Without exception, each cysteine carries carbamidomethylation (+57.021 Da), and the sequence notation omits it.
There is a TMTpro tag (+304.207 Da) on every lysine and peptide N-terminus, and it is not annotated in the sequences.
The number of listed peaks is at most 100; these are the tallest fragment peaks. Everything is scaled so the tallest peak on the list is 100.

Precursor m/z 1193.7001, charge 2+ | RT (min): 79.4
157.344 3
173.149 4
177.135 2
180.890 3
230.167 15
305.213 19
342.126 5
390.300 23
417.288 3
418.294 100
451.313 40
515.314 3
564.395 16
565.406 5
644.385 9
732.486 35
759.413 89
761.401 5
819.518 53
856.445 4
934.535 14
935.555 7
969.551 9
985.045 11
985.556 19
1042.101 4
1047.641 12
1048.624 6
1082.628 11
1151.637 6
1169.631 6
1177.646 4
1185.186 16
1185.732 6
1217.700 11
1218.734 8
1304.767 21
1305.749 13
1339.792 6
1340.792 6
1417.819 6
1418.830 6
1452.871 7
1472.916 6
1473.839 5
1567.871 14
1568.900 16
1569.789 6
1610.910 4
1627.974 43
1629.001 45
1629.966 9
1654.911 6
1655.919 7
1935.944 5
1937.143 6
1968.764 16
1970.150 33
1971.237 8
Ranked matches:
1. LPEDPLLSGLLDSPALK [firm]
PTMs: only the fixed ones
Molecular formula: C97[13C]14H186N20[15N]4O32
Theoretical neutral mass: 2385.4016 Da
Intensity explained: 67%
Organism: Homo sapiens
Neutral mass: 2385.386 Da
Residues whose order the peaks leave open: P2-E3, P5-L6, S8-L10, P14-A15
Ions assigned: 418.294 = b(1); 759.413 = b(4); 819.518 = y(5); 1627.974 = y(13); 451.313 = y(1); 732.486 = y(4); 390.300 = a(1); 1304.767 = y(10); 305.213 = intact tag; 1185.186 = parent-17^2; 564.395 = y(2); 934.535 = y(6); 1567.871 = b(12); 1047.641 = y(7); 1082.628 = b(7); 985.045 = y(16)^2; 644.385 = b(3); 969.551 = b(6); 1655.919 = b(13) M+1; 1452.871 = b(11); 1151.637 = b(8)-18; 1654.911 = b(13); 1340.792 = b(10) M+1; 1418.830 = y(11) M+1; 1417.819 = y(11); 1339.792 = b(10); 342.126 = int PED

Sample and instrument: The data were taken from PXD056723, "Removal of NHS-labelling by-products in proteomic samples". Species listed for the study: Homo sapiens and Bos taurus. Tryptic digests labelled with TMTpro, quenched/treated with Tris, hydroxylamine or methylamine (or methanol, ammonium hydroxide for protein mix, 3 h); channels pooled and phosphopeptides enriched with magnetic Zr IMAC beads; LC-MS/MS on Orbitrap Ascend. The sample: strain: Expi293; material: cell line tryptic peptides; treatment: Tris quench. The protein sample was treated with trypsin for digestion. Instrument: Orbitrap Ascend, HCD.